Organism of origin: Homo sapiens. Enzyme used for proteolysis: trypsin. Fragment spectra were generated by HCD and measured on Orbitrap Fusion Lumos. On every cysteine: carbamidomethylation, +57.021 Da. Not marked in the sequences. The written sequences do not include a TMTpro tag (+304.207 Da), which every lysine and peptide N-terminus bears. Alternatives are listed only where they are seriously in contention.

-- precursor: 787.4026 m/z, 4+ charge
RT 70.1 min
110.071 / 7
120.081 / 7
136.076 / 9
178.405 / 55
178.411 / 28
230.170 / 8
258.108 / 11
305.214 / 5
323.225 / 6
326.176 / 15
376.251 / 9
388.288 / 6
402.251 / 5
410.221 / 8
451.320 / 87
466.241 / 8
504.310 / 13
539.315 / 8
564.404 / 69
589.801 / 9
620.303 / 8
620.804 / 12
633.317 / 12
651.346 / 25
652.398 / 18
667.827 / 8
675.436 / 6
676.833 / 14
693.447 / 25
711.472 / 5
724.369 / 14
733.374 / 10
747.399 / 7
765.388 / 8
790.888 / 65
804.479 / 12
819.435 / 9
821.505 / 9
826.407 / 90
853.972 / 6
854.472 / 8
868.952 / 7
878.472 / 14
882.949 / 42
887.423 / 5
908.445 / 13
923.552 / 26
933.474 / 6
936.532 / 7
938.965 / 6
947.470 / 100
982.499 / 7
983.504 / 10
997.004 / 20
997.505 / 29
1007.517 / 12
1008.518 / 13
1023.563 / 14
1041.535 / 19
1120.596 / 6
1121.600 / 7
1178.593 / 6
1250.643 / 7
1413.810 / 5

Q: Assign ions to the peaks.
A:
451.320,y1
564.404,y2
693.447,y3
821.505,y4
936.532,y5
1023.563,y6
765.388,b4
878.472,b5
1041.535,b6
1178.593,b7
589.801,b7 2+
633.317,b8 2+
676.833,b9 2+
733.374,b10 2+
790.888,b11 2+
826.407,b12 2+
882.949,b13 2+
947.470,b14 2+
997.004,b15 2+
675.436,y3-H2O
804.479,y4-NH3
402.251,y4-H2O 2+
667.827,b9-H2O 2+
724.369,b10-H2O 2+
938.965,b14-NH3 2+
258.108,internal-QE
110.071,imm. H
136.076,imm. Y
305.214,cleaved tag
997.505,b15 2+ isotope

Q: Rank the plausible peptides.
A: CTQALYHSSIDALEVMSDQELK
Chance of being right: 0.99
Not ruled out: none